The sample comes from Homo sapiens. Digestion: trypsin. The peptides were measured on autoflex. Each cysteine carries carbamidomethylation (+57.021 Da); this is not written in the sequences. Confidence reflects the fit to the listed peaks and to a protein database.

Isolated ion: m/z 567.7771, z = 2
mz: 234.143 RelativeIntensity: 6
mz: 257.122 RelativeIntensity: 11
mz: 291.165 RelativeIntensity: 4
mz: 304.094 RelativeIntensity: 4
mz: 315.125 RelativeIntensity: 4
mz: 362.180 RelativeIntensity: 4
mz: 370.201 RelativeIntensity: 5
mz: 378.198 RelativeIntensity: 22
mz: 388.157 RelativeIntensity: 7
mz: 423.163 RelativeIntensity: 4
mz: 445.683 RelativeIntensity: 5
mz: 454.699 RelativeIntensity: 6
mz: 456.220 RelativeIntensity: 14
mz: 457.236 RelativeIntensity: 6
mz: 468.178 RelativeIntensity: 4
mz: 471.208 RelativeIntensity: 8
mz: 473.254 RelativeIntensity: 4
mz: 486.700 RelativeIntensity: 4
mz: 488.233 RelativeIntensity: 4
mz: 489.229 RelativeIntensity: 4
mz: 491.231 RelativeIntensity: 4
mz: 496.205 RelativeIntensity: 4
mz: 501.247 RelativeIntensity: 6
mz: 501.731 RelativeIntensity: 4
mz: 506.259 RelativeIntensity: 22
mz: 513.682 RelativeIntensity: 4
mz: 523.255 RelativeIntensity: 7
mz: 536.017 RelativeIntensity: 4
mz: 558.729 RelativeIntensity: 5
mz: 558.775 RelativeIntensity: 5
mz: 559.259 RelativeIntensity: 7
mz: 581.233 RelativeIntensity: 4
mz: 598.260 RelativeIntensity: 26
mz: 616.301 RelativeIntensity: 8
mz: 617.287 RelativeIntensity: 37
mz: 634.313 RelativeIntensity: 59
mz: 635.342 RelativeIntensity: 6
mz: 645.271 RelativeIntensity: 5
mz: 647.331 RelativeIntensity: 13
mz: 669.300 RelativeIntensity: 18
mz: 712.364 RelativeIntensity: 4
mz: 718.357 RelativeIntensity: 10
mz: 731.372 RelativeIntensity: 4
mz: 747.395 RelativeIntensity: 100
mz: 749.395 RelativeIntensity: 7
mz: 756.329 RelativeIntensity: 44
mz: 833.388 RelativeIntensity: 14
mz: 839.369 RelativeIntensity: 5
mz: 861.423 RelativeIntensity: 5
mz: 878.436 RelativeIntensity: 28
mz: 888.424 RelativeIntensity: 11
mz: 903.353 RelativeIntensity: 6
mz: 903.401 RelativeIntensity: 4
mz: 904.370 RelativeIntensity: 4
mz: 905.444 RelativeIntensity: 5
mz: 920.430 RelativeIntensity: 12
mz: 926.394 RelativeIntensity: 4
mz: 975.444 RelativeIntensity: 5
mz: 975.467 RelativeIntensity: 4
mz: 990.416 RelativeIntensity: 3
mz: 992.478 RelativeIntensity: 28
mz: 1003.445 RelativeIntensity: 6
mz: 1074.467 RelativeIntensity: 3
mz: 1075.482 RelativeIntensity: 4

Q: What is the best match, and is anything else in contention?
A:
#1 AANMLQQSGSK [very strong]

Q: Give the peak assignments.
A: y2 234.143, b3 257.122, y3 291.165, y4 378.198, LQQS internal 457.236, a5 473.254, y9-NH3++ 488.233, y5-NH3 489.229, b5 501.247, y5 506.259, y10-H2O++ 523.255, p-H2O++ 558.775, p-NH3++ 559.259, y6-H2O 616.301, y6-NH3 617.287, y6 634.313, y7 747.395, y8 878.436, y9 992.478

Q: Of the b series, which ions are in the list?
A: b3 and b5.

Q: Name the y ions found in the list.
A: y2, y3, y4, y5, y6, y7, y8 and y9.

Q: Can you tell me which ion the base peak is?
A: The signal at m/z 747.395 is annotated y7: the last 7 residues (LQQSGSK), charge 1+.

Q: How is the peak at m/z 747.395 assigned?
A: The ion y7 accounts for m/z 747.395: the last 7 residues (LQQSGSK), charge 1+.